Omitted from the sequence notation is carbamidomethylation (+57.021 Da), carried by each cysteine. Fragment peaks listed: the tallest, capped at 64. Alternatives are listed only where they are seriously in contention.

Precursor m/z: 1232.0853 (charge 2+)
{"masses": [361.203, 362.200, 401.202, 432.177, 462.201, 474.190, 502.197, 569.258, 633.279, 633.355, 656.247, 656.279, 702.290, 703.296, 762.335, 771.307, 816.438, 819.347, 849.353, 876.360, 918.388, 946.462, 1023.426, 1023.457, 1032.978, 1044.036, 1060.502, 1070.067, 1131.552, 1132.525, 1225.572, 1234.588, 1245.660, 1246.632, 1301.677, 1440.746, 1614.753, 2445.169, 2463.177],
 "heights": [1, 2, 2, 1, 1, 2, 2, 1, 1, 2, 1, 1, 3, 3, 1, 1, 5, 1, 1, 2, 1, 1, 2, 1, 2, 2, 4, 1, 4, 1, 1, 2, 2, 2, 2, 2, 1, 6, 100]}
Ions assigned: 361.203 = y2, 401.202 = b4, 569.258 = b6-H2O, 702.290 = b7, 816.438 = y7, 849.353 = b8, 918.388 = b9-H2O, 1023.426 = b10, 1023.457 = y19-NH3(2+), 1060.502 = y9, 1131.552 = y10, 1440.746 = y13, 2463.177 = p
First choice: LSEADADFSSPVLADEPSSALWR (prob. 0.90)
Modified residues: none; Elemental formula: C108H163N27O39; Calculated mass: 2462.1601 Da; Backbone bonds with an ion: 8 of 22; Protein match: Endoglucanase H (CCNA_02137, A0A0H3C9N9); Species: Caulobacter vibrioides; Precursor neutral mass: 2462.156 Da; Order taken from the database: L1-A4, D5-D7, P11-L13, D15-E16, P17-L21, W22-R23

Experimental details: Derived from Caulobacter vibrioides NA1000. Proteins were digested with trypsin. The instrument in this experiment was timsTOF Pro.